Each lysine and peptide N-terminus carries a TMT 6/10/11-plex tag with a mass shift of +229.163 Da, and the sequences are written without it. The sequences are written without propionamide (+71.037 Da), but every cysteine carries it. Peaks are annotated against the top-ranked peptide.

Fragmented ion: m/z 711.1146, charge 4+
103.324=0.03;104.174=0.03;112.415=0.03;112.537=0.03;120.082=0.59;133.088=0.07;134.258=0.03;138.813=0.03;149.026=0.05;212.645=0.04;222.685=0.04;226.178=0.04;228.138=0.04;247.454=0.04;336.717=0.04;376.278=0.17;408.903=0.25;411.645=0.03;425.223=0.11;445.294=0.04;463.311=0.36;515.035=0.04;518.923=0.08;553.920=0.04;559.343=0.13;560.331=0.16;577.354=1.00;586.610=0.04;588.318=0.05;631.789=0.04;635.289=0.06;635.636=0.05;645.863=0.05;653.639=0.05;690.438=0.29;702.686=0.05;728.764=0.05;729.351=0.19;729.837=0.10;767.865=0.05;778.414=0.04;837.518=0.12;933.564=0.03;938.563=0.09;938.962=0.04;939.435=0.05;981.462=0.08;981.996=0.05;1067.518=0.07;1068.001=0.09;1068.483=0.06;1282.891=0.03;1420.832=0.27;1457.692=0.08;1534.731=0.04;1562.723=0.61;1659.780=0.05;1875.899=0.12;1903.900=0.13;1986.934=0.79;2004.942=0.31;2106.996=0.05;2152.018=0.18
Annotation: 577.35 -> y3, 1986.93 -> b14-H2O, 1562.72 -> b10, 120.08 -> F immonium, 463.31 -> y2, 2004.94 -> b14, 690.44 -> y4, 2152.02 -> b15, 376.28 -> y1, 560.33 -> y3-NH3, 1903.90 -> b13, 559.34 -> y3-H2O, 837.52 -> y5, 1875.90 -> a13, 938.56 -> y6, 1067.52 -> b15-H2O^2+, 1659.78 -> b11, 228.14 -> internal-LN, 336.72 -> y4-H2O^2+, 1534.73 -> a10
Suggested sequence: FSEHFSIHCCPPFTFLNSK, probability 0.90
Modified residues: only the fixed ones | Monoisotopic mass: 2840.4184 Da | Mass error: +3.8 ppm | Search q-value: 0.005 | Order not fixed by the main ion series: F1-C10, P12-F13

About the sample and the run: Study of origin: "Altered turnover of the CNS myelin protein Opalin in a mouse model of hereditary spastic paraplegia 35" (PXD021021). Origin (species): Mus musculus. Proteolysis was carried out with trypsin. Spectrometer: LTQ Orbitrap Velos. The software merged each recognised isotope cluster into one peak at charge 1.